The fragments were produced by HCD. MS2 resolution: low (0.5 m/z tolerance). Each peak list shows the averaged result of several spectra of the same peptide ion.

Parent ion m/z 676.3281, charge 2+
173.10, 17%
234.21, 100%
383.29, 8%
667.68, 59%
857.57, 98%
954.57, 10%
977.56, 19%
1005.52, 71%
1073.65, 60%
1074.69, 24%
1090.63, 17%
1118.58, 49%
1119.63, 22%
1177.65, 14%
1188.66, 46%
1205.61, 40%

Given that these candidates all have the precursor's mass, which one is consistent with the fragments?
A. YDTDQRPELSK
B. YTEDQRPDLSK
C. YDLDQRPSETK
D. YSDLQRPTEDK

The answer is YDTDQRPELSK, option A.

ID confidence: firm
Peak annotations:
234.21 y2
667.68 p-H2O++
857.57 y7
954.57 y8-H2O
977.56 a8
1005.52 b8
1073.65 y9
1074.69 y9 13C
1090.63 a9
1118.58 b9
1119.63 b9 13C
1177.65 a10
1188.66 y10
1205.61 b10